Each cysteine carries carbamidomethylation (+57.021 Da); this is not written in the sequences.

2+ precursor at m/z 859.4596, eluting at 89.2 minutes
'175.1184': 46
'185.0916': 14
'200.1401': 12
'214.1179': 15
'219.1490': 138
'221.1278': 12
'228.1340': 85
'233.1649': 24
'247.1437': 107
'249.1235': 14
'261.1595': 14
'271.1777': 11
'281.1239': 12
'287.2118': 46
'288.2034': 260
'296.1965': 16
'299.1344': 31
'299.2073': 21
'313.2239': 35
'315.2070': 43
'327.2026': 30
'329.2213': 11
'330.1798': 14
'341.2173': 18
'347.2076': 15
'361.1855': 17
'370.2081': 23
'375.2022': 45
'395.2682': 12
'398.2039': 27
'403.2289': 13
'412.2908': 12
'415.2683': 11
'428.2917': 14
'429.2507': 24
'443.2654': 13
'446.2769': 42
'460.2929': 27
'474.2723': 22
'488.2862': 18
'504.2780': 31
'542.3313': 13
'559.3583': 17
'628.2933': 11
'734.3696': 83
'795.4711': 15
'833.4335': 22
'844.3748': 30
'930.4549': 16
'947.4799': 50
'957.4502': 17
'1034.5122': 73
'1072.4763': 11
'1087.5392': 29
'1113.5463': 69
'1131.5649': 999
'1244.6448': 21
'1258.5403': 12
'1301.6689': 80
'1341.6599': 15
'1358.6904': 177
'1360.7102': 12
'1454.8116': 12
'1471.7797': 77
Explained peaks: y1 at 175.1184, y2 at 288.2034, y3 at 403.2289, y4 at 504.2780, y6 at 734.3696, y7 at 833.4335, y8 at 947.4799, y9 at 1034.5122, y10 at 1131.5649, y11 at 1244.6448, y12 at 1301.6689, y13 at 1358.6904, y14 at 1471.7797, b2 at 247.1437, b5 at 474.2723, y2-NH3 at 271.1777, y8-NH3 at 930.4549, y10-H2O at 1113.5463, y13-NH3 at 1341.6599, a2 at 219.1490, a5 at 446.2769, internal-PS at 185.0916, internal-NV at 214.1179, internal-LGG at 228.1340, internal-FL-CO at 233.1649, internal-FL at 261.1595, internal-PSN-H2O at 281.1239, internal-PSN at 299.1344, internal-LGGL at 341.2173, internal-FLGG at 375.2022, internal-PSNV at 398.2039, internal-PSNVTE at 628.2933
Plausible peptides:
  VFLGGLPSNVTETDLR | confident
Calculated mass: 1716.9046 Da | Precursor mass error: -0.0 ppm | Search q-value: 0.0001 | Order not shown by the fragments: V1-F2, T11-E12

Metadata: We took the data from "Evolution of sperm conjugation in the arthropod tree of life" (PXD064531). Conditions of this sample: organism: Cuerna striata; material: spermatostyles (pooled from several males); extract: SDS-PAGE gel slice, in-gel tryptic digest; fraction: gel slice 3. Proteins were subjected to digestion with trypsin. Instrument: Orbitrap Fusion Lumos.